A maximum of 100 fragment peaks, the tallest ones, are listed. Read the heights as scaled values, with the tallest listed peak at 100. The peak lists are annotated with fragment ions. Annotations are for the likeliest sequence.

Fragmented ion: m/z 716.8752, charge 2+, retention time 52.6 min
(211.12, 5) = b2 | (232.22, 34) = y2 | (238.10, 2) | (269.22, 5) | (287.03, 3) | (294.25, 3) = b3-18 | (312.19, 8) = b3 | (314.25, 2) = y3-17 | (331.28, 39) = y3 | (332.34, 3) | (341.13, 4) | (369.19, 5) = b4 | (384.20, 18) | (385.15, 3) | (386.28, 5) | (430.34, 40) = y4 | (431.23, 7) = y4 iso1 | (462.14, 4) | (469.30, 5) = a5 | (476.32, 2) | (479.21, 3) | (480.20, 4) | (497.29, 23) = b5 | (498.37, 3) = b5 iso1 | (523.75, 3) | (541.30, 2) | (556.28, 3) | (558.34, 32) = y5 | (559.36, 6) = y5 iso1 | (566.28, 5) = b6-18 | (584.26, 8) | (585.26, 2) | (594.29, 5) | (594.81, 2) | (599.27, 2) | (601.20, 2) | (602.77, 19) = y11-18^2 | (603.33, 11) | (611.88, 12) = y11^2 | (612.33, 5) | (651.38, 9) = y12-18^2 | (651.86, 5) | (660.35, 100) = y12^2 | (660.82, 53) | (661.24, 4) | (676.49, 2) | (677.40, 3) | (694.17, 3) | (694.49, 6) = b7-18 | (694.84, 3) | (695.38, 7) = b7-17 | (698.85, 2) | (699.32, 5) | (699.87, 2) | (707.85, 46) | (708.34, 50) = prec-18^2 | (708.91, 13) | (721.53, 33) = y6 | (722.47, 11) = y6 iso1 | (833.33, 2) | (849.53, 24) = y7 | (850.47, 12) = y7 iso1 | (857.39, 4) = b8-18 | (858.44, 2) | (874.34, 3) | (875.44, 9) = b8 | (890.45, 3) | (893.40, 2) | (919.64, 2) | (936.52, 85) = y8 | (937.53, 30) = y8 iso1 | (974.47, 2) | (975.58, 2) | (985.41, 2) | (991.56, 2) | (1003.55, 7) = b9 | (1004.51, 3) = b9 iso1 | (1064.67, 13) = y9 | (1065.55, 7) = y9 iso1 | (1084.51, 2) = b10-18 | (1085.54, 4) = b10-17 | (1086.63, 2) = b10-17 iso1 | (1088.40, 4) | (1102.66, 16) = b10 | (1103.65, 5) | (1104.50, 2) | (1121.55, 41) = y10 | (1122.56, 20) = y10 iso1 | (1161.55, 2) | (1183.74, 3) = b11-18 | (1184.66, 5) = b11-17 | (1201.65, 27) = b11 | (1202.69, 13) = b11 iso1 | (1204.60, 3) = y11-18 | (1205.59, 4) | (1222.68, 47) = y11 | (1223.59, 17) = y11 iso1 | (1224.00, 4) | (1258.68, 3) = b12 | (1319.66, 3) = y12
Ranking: {"LPTGQSQYQVVGR": "99%"}
Modifications: none
Error: -7.8 ppm
Matched intensity: 75%
Cleavages seen: 12 of 12
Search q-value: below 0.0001
Protein match: 60S ribosomal protein L18a (AB1Y20_003083, A0AB34JCL2)
Taxon: Prymnesium parvum
Precursor neutral mass: 1431.736 Da
Order not shown by the fragments: none

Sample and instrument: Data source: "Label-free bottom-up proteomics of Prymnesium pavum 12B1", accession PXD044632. Sample from Prymnesium parvum. The sample: strain: 12B1; material: lyophilized cell pellet; extract: tryptic peptides (urea/SDS lysate). Digestion of the proteins employed trypsin. The measurements used Orbitrap Fusion as the mass spectrometer and CID for fragmentation. Fragments were measured at unit resolution, so match them within 0.5 m/z.